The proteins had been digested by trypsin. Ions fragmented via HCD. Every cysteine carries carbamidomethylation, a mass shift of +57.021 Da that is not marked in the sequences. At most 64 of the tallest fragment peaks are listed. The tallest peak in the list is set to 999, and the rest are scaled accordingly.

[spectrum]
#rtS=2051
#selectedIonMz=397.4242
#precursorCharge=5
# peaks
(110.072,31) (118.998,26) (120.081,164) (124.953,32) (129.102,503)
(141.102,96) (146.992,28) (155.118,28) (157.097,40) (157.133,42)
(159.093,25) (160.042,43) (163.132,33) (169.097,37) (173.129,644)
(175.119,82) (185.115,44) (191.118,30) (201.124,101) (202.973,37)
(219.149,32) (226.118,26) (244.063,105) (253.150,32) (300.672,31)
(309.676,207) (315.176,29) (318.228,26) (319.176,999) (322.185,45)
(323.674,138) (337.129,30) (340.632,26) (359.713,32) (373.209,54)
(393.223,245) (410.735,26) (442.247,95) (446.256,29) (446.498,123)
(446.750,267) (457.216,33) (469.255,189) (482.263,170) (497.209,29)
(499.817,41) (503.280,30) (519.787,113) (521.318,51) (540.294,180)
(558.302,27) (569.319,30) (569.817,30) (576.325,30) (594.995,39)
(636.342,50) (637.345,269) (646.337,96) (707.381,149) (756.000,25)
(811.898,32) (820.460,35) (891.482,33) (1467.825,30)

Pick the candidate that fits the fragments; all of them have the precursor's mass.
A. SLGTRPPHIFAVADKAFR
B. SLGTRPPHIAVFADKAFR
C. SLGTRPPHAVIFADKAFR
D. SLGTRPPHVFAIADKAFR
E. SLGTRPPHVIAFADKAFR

Pick D, SLGTRPPHVFAIADKAFR.

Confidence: almost certain
Ions assigned:
- 110.072: imm(H)
- 120.081: imm(F)
- 173.129: a2+
- 175.119: y1+
- 201.124: b2+
- 315.176: internal-GTR
- 322.185: y2+
- 393.223: y3+
- 410.735: y7++
- 446.256: y8++
- 519.787: y9++
- 521.318: y4+
- 569.319: y10++
- 569.817: y10++ isotope
- 594.995: y16+++
- 636.342: y5+
- 707.381: y6+
- 820.460: y7+